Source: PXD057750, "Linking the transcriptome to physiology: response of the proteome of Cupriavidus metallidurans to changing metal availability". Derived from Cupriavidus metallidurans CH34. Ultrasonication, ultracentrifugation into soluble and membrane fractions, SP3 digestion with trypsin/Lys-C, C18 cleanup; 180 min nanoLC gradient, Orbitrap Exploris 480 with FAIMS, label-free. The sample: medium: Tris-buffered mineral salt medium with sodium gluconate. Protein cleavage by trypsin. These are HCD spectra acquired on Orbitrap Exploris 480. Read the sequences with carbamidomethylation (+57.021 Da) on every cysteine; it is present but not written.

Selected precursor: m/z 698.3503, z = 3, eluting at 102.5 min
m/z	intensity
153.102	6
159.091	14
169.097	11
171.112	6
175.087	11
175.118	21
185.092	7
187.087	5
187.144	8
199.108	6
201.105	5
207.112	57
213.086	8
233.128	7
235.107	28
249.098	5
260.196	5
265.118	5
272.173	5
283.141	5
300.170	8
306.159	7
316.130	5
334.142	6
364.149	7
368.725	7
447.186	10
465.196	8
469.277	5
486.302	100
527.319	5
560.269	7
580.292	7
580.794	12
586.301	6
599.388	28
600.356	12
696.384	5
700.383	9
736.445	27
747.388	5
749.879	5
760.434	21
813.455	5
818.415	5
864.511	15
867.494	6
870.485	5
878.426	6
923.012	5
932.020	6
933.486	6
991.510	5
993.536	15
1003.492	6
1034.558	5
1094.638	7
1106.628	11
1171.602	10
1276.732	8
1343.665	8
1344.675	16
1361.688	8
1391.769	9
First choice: LWYTSVPSPEGMEAEIKR, fairly confident, 90%
Modified residues: none; Formula: C94H145N23O29S; Calculated monoisotopic mass: 2092.0299 Da; Precursor error: -0.4 ppm; Matched intensity: 10%; Bonds covered: 5 of 17; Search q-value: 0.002; Protein: N-acetyltransferase (GCN5-related) (Rmet_0985, Q1LPQ5)
Identified fragments:
mz,ion
175.118,y1
933.486,y8
580.292,y10^2
1343.665,y12
300.170,b2
272.173,a2
159.091,Imm-W